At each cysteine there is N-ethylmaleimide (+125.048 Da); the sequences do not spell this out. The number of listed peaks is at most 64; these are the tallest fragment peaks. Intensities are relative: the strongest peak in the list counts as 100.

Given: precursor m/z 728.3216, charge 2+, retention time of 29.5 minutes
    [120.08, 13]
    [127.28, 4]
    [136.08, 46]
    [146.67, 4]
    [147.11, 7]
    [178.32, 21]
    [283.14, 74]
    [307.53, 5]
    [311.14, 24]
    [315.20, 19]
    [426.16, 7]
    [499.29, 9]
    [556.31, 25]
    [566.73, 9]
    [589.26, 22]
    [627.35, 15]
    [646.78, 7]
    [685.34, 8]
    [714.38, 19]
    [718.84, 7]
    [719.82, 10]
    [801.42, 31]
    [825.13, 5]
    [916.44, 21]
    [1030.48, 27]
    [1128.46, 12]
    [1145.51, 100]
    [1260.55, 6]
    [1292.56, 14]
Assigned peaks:
120.08,immonium F
136.08,immonium Y
147.11,y1
283.14,a2
311.14,b2
315.20,y3
426.16,b3
499.29,y5
556.31,y6
627.35,y7
646.78,y13^2+
714.38,y8
719.82,p-NH3^2+
801.42,y9
916.44,y10
1030.48,y11
1145.51,y12
1292.56,y13
Potential peptides:
  YFDNDSSAGPSPAK (confident)
Chemical formula: C63H90N16O24 | Monoisotopic mass: 1454.6314 Da | Explained intensity: 82% | Bond coverage: 11 of 13 | Precursor neutral mass: 1454.629 Da | Residues whose order the peaks leave open: P10-S11, P12-A13

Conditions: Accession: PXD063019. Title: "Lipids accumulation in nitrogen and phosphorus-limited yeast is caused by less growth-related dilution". The study covers Yarrowia lipolytica and Rhodotorula toruloides. The sample: strain: IFO0880; material: cells; method: label-free data-dependent acquisition, Orbitrap Fusion Lumos. Cleavage enzyme: trypsin. Fragmentation type: HCD.